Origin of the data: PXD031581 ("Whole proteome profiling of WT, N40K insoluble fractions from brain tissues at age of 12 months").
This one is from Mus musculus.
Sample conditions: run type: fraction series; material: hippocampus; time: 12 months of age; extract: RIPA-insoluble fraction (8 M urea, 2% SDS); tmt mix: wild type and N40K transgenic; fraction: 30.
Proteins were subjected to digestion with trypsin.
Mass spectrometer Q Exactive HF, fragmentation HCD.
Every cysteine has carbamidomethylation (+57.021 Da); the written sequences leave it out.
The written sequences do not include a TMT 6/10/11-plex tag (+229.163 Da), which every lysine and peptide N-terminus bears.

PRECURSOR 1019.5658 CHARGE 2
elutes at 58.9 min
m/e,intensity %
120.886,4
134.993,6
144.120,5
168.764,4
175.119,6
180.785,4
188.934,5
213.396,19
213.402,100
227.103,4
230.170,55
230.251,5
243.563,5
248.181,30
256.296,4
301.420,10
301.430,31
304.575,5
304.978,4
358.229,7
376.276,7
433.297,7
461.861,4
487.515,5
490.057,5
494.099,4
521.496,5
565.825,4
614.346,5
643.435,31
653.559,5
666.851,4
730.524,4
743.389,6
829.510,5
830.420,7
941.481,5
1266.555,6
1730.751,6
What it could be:
* QQQESPEPELPLGK - 99%
Modifications: only the fixed ones
Calculated mass: 2037.1148 Da
Bond coverage: 7 of 13
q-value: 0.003
Observed mass: 2037.117 Da
Order not fixed by the main ion series: P6-L10, P11-L12
Peak identities:
ion	m/z
y1	376.276
y2	433.297
y4	643.435
b1	358.229
b3	614.346
b4	743.389
b5	830.420
cleaved tag	230.170